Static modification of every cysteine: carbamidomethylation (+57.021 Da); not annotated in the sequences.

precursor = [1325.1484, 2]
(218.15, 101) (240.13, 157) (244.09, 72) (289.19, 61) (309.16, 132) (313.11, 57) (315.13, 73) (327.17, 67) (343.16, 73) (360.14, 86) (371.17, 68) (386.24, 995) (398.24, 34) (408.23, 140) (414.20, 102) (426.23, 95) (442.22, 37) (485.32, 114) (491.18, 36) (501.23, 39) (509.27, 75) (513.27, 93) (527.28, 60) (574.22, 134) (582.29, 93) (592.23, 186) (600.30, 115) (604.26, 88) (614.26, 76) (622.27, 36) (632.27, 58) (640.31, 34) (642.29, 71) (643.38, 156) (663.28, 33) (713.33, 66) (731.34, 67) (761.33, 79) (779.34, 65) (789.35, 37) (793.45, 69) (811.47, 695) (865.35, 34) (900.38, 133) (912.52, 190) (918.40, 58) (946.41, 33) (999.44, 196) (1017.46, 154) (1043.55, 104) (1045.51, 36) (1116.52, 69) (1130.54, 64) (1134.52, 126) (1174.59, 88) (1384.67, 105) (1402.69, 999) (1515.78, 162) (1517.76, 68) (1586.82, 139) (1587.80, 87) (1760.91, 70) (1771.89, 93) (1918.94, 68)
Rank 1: AVVDGAAM[+15.9949]FGQALPMMMTPAGTVPAAK
Chance of being right: 99%
Mods: oxidation on M8 | Molecular formula: C115H189N29O34S4 | Calculated monoisotopic mass: 2648.2835 Da | Error: -0.5 ppm | Cleavages seen: 15 of 26 | Neutral mass: 2648.282 Da
Identified fragments:
* 218.15 = y2
* 289.19 = y3
* 386.24 = y4
* 643.38 = y7
* 811.47 = y9
* 912.52 = y10
* 1043.55 = y11
* 1174.59 = y12
* 1402.69 = y14
* 1515.78 = y15
* 1586.82 = y16
* 1771.89 = y18
* 1918.94 = y19
* 442.22 = b5
* 513.27 = b6
* 731.34 = b8
* 1134.52 = b12
* 793.45 = y9-H2O
* 1384.67 = y14-H2O
* 713.33 = b8-H2O
* 1116.52 = b12-H2O
* 240.13 = internal PAA
* 244.09 = internal DGA
* 315.13 = internal DGAA
* 327.17 = internal TPAG
* 343.16 = internal VDGA
* 360.14 = internal PMM
* 426.23 = internal PAGTV
* 491.18 = internal PMMM
* 592.23 = internal PMMMT

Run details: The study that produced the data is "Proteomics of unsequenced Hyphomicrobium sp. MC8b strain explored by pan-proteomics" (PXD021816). Sample source (organism): Hyphomicrobium sp. MC8b. The proteins were cleaved with trypsin. Acquired on Q Exactive HF.